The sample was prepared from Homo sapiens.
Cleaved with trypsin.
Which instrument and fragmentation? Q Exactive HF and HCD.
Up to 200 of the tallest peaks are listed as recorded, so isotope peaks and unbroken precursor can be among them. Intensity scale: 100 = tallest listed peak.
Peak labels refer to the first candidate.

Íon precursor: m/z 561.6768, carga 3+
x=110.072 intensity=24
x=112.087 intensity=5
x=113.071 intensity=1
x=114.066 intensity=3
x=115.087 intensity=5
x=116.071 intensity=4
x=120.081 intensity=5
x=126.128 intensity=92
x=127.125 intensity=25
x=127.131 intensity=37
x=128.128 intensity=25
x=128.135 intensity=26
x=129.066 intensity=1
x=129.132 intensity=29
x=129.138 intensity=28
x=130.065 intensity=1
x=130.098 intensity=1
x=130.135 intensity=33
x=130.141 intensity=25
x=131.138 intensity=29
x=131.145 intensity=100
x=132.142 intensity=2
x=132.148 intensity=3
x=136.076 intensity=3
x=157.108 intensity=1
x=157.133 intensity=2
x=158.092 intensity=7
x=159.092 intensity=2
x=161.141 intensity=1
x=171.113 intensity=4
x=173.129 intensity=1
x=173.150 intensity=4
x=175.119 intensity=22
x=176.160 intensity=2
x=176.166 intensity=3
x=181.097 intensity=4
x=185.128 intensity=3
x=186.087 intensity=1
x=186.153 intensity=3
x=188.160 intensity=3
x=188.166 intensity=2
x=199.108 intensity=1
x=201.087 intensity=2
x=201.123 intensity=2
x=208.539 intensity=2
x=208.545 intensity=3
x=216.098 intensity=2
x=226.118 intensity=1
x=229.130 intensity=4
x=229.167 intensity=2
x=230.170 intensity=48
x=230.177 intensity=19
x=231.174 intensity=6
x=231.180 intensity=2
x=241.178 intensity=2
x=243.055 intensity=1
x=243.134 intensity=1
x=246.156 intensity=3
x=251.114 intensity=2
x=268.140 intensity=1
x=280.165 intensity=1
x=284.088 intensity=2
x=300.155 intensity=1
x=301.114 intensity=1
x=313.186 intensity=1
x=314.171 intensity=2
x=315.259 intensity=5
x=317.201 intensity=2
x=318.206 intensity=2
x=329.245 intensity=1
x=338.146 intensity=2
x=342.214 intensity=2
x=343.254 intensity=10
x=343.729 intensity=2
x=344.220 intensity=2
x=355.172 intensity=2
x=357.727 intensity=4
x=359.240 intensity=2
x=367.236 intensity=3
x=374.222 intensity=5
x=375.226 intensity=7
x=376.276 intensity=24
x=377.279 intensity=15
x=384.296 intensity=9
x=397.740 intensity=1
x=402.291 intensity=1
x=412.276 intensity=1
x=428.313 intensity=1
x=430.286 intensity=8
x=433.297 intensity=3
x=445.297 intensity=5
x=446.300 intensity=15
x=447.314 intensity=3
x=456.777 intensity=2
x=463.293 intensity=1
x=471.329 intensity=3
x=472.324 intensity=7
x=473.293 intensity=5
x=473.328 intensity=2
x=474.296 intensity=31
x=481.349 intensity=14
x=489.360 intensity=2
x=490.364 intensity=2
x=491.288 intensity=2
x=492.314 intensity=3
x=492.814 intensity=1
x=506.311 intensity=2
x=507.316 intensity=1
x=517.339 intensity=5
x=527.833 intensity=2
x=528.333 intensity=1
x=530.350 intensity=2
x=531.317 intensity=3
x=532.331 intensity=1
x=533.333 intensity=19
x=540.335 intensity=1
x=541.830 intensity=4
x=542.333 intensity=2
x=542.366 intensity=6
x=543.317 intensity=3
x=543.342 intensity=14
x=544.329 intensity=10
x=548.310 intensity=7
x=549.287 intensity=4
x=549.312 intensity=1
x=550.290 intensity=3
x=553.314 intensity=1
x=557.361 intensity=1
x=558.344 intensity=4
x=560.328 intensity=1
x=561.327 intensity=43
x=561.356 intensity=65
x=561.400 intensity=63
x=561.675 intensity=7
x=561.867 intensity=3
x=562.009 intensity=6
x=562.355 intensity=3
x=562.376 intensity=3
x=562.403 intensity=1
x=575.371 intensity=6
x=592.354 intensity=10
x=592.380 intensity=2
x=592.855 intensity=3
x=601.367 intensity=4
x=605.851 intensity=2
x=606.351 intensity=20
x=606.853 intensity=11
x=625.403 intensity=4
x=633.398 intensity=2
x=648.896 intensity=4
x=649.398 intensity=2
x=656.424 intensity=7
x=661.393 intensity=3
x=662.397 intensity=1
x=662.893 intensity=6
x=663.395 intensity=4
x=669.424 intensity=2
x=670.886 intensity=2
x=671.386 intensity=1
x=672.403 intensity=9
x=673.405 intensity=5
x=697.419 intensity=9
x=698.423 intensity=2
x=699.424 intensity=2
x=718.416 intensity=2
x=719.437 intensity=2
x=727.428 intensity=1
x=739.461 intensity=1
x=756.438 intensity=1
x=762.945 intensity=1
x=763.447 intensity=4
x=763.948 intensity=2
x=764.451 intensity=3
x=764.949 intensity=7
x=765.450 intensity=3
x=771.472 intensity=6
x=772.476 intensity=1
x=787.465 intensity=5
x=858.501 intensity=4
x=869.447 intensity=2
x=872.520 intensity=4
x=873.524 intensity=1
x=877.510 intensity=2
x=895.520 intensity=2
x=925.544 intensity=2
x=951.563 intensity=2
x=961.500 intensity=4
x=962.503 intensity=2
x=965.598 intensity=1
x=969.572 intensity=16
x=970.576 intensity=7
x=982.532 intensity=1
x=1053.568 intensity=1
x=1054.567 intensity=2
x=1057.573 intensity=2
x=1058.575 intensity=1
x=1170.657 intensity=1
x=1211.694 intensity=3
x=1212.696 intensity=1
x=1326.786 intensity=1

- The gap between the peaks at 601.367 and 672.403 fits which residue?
  They sit 71.036 apart, and that matches alanine (A) (residue mass 71.037).

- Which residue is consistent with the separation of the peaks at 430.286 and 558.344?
  That is a gap of 128.058, so it matches glutamine (Q) (residue mass 128.059).

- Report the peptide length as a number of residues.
  Number of residues: 13.

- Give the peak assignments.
  112.087 is Imm-R-NH3, 126.128 is reporter ion, 127.125 is reporter ion, 127.131 is reporter ion, 128.128 is reporter ion, 128.135 is reporter ion, 129.132 is reporter ion, 129.138 is reporter ion, 130.135 is reporter ion, 130.141 is reporter ion, 131.138 is reporter ion, 131.145 is reporter ion, 132.142 is reporter ion iso1, 132.148 is reporter ion iso1, 157.108 is y1-H2O, 158.092 is y1-NH3, 175.119 is y1, 229.130 is y2-NH3, 230.170 is tag ion, 231.174 is tag ion iso1, 246.156 is y2, 300.155 is internal VAE, 314.171 is internal AEL, 315.259 is a1, 342.214 is y3-NH3, 343.254 is b1, 357.727 is b4++, 359.240 is y3, 397.740 is b5-NH3++, 402.291 is a2, 412.276 is b2-H2O, 430.286 is b2, 456.777 is b6++, 472.324 is y4, 473.328 is y4 iso1, 506.311 is b7++, 530.350 is a3, 540.335 is b3-H2O, 541.830 is b8++, 542.333 is b8++ iso1, 558.344 is b3, 561.675 is prec+++, 562.009 is prec+++ iso1, 601.367 is y5, 606.351 is b9++, 606.853 is b9++ iso1, 662.893 is b10++, 663.395 is b10++ iso1, 670.886 is y12++, 671.386 is y12++ iso1, 672.403 is y6, 673.405 is y6 iso1, 697.419 is b4-NH3, 698.423 is b4-NH3 iso1, 719.437 is b11++, 771.472 is y7, 772.476 is y7 iso1, 872.520 is y8, 873.524 is y8 iso1, 895.520 is b6-NH3, 951.563 is y9-H2O, 969.572 is y9, 970.576 is y9 iso1, 1211.694 is b9, 1212.696 is b9 iso1

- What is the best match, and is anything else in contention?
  {"[TMT6plex]-LSQRPTVAELLAR": "99%"}